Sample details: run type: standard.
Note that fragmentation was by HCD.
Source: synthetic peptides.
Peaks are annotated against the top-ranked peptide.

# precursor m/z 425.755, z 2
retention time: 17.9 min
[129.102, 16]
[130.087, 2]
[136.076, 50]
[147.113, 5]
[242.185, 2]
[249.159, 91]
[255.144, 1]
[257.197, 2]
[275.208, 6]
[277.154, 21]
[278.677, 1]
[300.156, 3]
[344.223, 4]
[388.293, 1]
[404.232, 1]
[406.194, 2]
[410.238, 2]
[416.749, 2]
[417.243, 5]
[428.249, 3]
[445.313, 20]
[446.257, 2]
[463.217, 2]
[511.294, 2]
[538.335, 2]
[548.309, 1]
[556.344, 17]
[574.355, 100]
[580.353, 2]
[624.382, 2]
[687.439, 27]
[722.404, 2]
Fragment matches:
y5	574.355
a2	249.159
Y immonium	136.076
y6	687.439
b2	277.154
y4	445.313
y5-18	556.344
y1-18	129.102
y2	275.208
y1	147.113
prec-17^2	417.243
y6^2	344.223
EGLK internal	428.249
IEG internal	300.156
b4	463.217
y1-17	130.087
b3	406.194
LK internal	242.185
prec-18^2	416.749
y2-18	257.197
y3	388.293
y5-18^2	278.677
Candidate sequences:
1. YIEGLKK (confidence 0.99)
Mods: none
Elemental formula: C40H67N9O11
Theoretical neutral mass: 849.4960 Da
Share of listed intensity explained: 96%
Cleavages seen: 6 of 6
Precursor neutral mass: 849.495 Da